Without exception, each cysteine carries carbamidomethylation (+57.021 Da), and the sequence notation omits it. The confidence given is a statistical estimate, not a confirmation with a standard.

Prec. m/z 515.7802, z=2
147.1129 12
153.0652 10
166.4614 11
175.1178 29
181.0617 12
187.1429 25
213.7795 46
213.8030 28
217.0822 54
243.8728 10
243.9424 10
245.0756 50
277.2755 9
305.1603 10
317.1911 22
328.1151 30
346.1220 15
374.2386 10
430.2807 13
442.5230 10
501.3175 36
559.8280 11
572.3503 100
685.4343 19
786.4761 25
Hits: {"DETIAAIAAR": "confident"}
Chemical formula: C43H75N13O16; Precursor error: +0.4 ppm; Intensity explained: 65%; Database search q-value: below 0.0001; Organism: Mycobacterium tuberculosis
Interpreted peaks:
mz,ion
175.12,y1
217.08,a2
245.08,b2
317.19,y3
328.12,b3-H2O
346.12,b3
430.28,y4
501.32,y5
572.35,y6
685.43,y7
786.48,y8

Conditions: This one is from Mycobacterium tuberculosis. Conditions of this sample: material: cells; medium: Middlebrook 7H9 with OADC; extract: whole-cell lysate, in-gel trypsin digest. Digested with trypsin. Instrument: Q Exactive.